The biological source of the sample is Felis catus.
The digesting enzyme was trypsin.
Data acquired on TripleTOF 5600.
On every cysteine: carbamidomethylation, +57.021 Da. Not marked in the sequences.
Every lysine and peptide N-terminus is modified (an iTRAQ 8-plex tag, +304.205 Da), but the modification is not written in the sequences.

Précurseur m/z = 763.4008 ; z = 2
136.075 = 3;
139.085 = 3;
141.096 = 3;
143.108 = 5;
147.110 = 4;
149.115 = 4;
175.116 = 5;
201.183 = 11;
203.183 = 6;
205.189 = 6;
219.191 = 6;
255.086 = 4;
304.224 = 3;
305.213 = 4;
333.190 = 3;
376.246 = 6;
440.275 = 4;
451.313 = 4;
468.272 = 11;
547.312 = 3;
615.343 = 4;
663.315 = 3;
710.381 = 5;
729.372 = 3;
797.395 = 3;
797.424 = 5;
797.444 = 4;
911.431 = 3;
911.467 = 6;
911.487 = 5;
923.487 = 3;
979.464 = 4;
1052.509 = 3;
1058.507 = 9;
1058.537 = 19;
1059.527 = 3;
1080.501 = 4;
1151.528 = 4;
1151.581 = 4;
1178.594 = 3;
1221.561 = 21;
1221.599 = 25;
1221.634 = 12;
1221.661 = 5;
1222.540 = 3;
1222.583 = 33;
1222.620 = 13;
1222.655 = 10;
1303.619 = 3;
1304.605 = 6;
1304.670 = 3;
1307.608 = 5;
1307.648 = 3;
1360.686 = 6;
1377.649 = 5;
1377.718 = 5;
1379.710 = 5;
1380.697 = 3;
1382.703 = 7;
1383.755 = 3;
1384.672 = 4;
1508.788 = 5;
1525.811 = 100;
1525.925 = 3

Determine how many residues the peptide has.
The peptide is 10 residues long.

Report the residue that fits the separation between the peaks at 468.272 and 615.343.
The spacing comes out at 147.071. That corresponds to phenylalanine (F), residue mass 147.068.

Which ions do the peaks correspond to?
136.075 -> Imm-Y | 175.116 -> y1 | 305.213 -> tag ion | 333.190 -> y3 | 440.275 -> a1 | 468.272 -> b1 | 547.312 -> y5 | 615.343 -> b2 | 710.381 -> y6 | 797.424 -> y7 | 911.467 -> y8 | 979.464 -> b5 | 1058.537 -> y9

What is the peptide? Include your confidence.
  YFNSYTLTGR: very high, 99%

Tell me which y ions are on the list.
y1, y3, y5, y6, y7, y8 and y9.